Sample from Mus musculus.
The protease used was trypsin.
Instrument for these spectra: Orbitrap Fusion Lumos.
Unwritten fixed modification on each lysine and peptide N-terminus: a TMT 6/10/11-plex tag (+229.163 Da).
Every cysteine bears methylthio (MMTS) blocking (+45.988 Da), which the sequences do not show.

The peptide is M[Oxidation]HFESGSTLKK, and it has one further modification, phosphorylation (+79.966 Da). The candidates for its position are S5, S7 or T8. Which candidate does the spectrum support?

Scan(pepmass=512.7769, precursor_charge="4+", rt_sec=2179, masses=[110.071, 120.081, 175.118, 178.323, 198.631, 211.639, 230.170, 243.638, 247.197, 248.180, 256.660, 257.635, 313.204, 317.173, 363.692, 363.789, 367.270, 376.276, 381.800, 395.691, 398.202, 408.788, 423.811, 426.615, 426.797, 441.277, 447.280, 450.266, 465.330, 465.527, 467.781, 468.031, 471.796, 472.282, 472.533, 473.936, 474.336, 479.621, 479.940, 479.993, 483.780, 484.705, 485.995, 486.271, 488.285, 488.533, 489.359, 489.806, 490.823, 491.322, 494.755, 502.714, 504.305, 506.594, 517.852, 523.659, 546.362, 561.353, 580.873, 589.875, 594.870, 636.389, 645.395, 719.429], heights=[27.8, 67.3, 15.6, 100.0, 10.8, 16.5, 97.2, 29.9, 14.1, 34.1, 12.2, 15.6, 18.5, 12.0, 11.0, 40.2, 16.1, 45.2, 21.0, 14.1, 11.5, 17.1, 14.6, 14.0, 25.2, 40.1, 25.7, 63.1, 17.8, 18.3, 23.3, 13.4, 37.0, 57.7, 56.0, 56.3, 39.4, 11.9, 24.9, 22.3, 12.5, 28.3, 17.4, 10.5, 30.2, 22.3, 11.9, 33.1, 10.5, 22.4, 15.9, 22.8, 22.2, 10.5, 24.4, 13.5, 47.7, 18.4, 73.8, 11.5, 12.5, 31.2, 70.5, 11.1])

Site = S5; peptide = M[Oxidation]HFES[Phospho]GSTLKK. The fragment evidence, y5²⁺ at 517.852 and y6²⁺ at 546.362, agrees with S5 but not with S7. Putting the modification on S5 matches y4²⁺ at 474.336, y5²⁺ at 517.852 and y6²⁺ at 546.362; putting it on T8 does not.

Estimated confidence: fairly confident
Marked peaks: y1 376.276; y2²⁺ 367.270; y3²⁺ 423.811; y4²⁺ 474.336; y5²⁺ 517.852; y6²⁺ 546.362; b2²⁺ 257.635; b4²⁺ 395.691; y4-H2O²⁺ 465.330; y7-H3PO4²⁺ 580.873; y8-H3PO4²⁺ 645.395; b2-CH4SO 450.266; a2 486.271; precursor-H3PO4⁴⁺ 488.285; imm(H) 110.071; imm(F) 120.081; tag ion 230.170; precursor-H3PO4⁴⁺ iso1 488.533